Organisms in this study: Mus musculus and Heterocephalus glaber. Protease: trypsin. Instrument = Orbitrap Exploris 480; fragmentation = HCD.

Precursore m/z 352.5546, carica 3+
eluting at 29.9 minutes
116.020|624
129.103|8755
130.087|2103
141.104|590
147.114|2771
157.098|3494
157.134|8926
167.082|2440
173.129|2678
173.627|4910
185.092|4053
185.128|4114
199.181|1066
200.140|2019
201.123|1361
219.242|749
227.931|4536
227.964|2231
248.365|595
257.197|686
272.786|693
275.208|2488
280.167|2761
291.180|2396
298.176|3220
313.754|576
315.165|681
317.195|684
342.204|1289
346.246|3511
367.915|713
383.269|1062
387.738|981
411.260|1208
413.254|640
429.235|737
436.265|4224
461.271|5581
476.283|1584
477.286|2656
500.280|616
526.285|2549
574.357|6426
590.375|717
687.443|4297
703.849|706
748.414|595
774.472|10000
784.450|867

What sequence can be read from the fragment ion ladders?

Charge 3+ and m/z 352.5546 put the neutral mass of the precursor at 1054.642 Da.

For the y series, read from the C-terminus and start from water plus a proton (19.018):
y1 147.114: +128.096 = K
y2 275.208: +128.094 = K
y3 346.246: +71.038 = A
y4 461.271: +115.025 = D
y5 574.357: +113.086 = L/I
y6 687.443: +113.086 = L/I
y7 774.472: +87.029 = S
The gap from the last y ion to the whole peptide (MH+) is 281.18, which corresponds to residues left unassigned

These steps get as far as [281.18]SLLDAKK, leaving the gaps open. Read L as L or I.

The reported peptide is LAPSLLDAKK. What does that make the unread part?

LAP accounts for the 281.18 gap (calc. 281.174).
The peptide's calculated mass is 1054.639 Da.

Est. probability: 99%
Peak assignments: {"774.472": "y7", "157.134": "a2", "129.103": "y1-H2O", "574.357": "y5", "461.271": "y4", "173.627": "y3(2+)", "687.443": "y6", "436.265": "y8(2+)", "185.128": "b2", "185.092": "internal-PS", "346.246": "y3", "157.098": "internal-PS-CO", "298.176": "internal-PSL", "147.114": "y1", "280.167": "internal-PSL-H2O", "173.129": "internal-SL-CO", "526.285": "internal-PSLLD", "275.208": "y2", "167.082": "internal-PS-H2O", "291.180": "y8(3+)", "130.087": "y1-NH3", "200.140": "internal-AK", "201.123": "internal-SL", "342.204": "internal-LLD", "411.260": "internal-PSLL", "387.738": "y7(2+)", "429.235": "internal-SLLD", "257.197": "y2-H2O", "315.165": "internal-DAK"}